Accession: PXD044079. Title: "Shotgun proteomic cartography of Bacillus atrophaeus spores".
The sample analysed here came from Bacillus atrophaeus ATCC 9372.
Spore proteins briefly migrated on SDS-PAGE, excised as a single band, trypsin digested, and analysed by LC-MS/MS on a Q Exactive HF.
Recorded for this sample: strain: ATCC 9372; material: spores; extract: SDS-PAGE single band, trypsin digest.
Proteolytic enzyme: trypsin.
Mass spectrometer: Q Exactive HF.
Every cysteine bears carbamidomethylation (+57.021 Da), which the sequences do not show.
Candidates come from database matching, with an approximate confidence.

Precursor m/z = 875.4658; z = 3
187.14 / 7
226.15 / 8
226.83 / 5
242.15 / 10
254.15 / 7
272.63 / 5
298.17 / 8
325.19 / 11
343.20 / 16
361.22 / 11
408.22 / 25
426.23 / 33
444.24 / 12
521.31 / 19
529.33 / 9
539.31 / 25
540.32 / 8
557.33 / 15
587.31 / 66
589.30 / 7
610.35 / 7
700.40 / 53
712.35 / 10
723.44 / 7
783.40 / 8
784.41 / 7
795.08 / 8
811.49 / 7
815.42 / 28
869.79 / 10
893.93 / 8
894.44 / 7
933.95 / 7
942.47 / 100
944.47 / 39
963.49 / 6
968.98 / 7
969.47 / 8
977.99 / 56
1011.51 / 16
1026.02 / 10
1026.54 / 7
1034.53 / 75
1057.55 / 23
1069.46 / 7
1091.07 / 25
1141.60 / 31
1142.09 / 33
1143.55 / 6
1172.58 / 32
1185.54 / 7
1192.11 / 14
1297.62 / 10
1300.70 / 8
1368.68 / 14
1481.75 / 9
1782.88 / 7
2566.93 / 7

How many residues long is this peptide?
24 residues long.

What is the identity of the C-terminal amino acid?
Arginine, R.

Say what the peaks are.
y(3) 361.22 | y(5) 587.31 | y(6) 700.40 | y(7) 815.42 | y(7)²⁺ 408.22 | y(8) 944.47 | y(9) 1057.55 | y(10) 1172.58 | y(15)²⁺ 893.93 | y(16)²⁺ 942.47 | y(17)²⁺ 977.99 | y(18)²⁺ 1034.53 | y(19)²⁺ 1091.07 | y(20)²⁺ 1141.60 | y(21)²⁺ 1192.11 | y(21)³⁺ 795.08 | b(3) 242.15 | b(4) 343.20 | b(5) 444.24 | b(6) 557.33 | b(15)²⁺ 784.41 | y(16)-NH3²⁺ 933.95 | y(17)-H2O²⁺ 968.98 | y(17)-NH3²⁺ 969.47 | y(18)-NH3²⁺ 1026.02 | b(4)-H2O 325.19 | b(5)-H2O 426.23 | b(6)-H2O 539.31 | b(8)-H2O 723.44 | a(6) 529.33 | prec-NH3³⁺ 869.79 | int. PK 226.15

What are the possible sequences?
- AGLTTIIAPKDNEKDIEDIPESVR (0.99)